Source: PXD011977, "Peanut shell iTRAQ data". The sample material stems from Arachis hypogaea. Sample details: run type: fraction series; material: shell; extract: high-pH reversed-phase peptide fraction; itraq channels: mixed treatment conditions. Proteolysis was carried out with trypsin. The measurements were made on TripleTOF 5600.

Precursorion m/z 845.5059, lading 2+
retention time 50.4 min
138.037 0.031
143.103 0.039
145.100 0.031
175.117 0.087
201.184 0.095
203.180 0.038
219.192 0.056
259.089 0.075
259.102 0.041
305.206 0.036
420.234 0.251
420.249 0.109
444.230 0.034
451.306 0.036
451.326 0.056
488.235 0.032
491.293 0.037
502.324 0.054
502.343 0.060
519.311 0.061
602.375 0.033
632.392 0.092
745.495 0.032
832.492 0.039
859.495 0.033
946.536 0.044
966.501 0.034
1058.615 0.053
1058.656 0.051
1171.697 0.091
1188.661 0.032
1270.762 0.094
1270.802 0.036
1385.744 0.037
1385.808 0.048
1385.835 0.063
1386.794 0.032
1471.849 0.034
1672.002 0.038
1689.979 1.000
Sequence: (itraq8)-DVLLSLQDLTLR
Assignment confidence: confident, 99%
Other contenders: none found
Formula: C68[13C]7H132N19[15N]O23 | Monoisotopic mass: 1688.9979 Da | Mass error: -0.4 ppm | Share of listed intensity explained: 29% | Cleavages seen: 6 of 11 | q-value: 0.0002
Assignments: {"y1+": 175.117, "y4+": 502.343, "y9+": 1058.615, "y10+": 1171.697, "y11+": 1270.762, "b1+": 420.234, "b2+": 519.311, "b3+": 632.392, "b5+": 832.492, "b8+": 1188.661, "b10-NH3+": 1385.808}